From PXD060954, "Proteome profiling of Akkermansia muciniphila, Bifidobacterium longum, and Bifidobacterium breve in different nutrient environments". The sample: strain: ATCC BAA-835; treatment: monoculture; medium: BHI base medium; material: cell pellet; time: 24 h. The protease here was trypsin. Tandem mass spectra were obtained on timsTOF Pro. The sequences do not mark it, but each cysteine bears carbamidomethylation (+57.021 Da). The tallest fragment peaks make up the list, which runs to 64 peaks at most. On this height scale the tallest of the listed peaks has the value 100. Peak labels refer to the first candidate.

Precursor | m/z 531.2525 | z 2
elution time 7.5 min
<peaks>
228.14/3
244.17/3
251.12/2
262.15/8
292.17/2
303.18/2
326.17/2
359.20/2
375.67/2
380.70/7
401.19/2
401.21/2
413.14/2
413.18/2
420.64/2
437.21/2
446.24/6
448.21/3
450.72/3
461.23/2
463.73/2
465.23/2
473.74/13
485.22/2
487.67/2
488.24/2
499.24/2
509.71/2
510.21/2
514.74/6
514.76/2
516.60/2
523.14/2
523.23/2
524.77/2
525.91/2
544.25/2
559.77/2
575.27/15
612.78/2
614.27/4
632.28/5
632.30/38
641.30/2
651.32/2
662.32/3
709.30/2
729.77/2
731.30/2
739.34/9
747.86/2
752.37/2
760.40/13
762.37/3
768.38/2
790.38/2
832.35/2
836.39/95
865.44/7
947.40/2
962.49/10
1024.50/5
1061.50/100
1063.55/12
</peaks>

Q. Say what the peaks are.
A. 1061.50 (p), 632.30 (y(6)), 575.27 (y(5)), 760.40 (y(7)), 473.74 (y(8)^2), 262.15 (y(2)), 380.70 (y(7)^2), 446.24 (y(4)), 465.23 (y(8)-17^2), 359.20 (y(3)), 413.18 (b(3)-17)

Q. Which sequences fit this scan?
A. DWKGESPSR (secure, 99%)

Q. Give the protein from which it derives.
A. Glycosyl hydrolase (Amuc_1120, B2UR61), residues 269 to 277.